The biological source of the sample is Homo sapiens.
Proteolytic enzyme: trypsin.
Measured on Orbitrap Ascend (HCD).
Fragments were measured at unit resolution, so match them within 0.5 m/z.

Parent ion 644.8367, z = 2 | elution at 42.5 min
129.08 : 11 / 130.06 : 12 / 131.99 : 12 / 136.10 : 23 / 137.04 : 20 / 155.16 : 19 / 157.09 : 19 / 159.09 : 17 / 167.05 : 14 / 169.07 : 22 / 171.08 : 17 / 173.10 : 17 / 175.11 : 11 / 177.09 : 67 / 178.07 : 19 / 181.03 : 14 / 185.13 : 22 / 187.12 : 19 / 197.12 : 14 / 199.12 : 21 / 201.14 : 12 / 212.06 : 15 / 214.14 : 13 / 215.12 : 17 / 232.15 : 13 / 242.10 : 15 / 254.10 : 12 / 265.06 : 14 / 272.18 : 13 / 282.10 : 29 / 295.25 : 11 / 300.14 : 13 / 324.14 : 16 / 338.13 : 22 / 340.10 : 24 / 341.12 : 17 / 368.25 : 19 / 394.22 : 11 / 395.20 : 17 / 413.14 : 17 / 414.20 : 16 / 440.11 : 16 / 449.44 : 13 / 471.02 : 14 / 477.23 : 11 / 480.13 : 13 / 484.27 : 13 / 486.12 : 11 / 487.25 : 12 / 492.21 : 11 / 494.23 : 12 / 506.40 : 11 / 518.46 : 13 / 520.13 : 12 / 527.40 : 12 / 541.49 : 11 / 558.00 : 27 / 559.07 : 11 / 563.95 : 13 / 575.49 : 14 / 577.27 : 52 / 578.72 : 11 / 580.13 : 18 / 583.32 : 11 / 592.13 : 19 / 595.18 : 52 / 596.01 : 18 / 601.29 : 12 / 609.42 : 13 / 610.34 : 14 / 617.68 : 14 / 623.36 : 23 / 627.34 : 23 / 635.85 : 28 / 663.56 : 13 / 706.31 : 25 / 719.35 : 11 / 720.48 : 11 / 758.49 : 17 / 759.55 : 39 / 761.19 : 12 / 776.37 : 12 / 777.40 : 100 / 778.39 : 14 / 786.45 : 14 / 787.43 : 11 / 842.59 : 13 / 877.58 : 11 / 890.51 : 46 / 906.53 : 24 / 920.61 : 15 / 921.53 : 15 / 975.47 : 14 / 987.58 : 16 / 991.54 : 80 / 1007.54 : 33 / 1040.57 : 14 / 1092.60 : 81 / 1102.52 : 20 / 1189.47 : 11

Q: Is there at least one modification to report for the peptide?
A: Yes - carbamidomethylation on C9 and a heavy SILAC label on K11.

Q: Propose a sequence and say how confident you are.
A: VPTTLAEYC[Carbamidomethyl]VK[Label:13C(6)15N(2)]
P(correct): 99%

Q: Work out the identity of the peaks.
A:
155.16  y_1 +K[Label:13C(6)15N(2)]
254.10  y_2 +V
577.27  y_4 +YC[Carbamidomethyl]
706.31  y_5 +E
777.40  y_6 +A
890.51  y_7 +L
991.54  y_8 +T
1092.60  y_9 +T
595.18  y_10^2 +P
197.12  b_2 +VP
583.32  b_6
169.07  a_2
1007.54  a_9
635.85  p-H2O^2
136.10  imm. Y
778.39  y_6 isotope

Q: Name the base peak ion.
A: At m/z 777.40: y_6, corresponding to the last 6 residues (AEYCVK), charge 1+.

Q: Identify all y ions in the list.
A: y1, y2, y4, y5, y6, y7, y8, y9 and y10.

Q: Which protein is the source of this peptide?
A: Ubiquitin-conjugating enzyme E2 R1 (CDC34, P49427), residues 183 to 193.